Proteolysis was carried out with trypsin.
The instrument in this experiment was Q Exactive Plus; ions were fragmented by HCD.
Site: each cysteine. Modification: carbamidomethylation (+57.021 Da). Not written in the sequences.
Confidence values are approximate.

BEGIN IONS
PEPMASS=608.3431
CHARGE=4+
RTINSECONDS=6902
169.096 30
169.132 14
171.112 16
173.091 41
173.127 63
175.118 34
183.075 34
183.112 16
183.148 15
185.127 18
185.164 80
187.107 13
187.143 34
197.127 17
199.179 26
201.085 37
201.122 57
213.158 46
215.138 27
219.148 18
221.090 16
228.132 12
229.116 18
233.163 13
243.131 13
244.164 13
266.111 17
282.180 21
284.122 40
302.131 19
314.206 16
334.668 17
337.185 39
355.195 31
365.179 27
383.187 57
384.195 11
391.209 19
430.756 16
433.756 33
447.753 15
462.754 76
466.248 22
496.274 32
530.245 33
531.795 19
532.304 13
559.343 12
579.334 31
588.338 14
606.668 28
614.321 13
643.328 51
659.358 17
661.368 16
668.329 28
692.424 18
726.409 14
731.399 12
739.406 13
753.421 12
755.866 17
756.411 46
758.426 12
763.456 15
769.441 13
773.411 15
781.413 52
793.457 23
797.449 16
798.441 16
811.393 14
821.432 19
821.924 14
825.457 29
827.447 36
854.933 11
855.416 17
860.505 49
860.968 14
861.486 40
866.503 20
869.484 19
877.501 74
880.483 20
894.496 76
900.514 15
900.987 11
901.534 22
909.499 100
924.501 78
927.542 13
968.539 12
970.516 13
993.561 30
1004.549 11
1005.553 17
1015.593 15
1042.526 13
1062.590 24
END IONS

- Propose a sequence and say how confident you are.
  EATVIVPADRLDLLPALIM[+15.9949]AHR [0.99]

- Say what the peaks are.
  175.118 = y1, 530.245 = y4, 643.328 = y5, 756.411 = y6, 827.447 = y7, 924.501 = y8, 462.754 = y8++, 825.457 = y14++, 860.968 = y15++, 909.499 = y16++, 606.668 = y16+++, 201.085 = b2, 302.131 = b3, 466.248 = y4-CH4SO, 579.334 = y5-CH4SO, 763.456 = y7-CH4SO, 860.505 = y8-CH4SO, 430.756 = y8-CH4SO++, 793.457 = y14-CH4SO++, 877.501 = y16-CH4SO++, 900.987 = y16-NH3++, 183.075 = b2-H2O, 284.122 = b3-H2O, 383.187 = b4-H2O, 496.274 = b5-H2O, 173.091 = a2, 282.180 = internal LPA, 314.206 = internal TVI, 668.329 = internal PADRLD

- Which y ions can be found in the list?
  y1, y4, y5, y6, y7, y8, y14, y15 and y16.

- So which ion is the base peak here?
  The peak at m/z 909.499 is y16++: the last 16 residues (PADRLDLLPALIMAHR), charge 2+.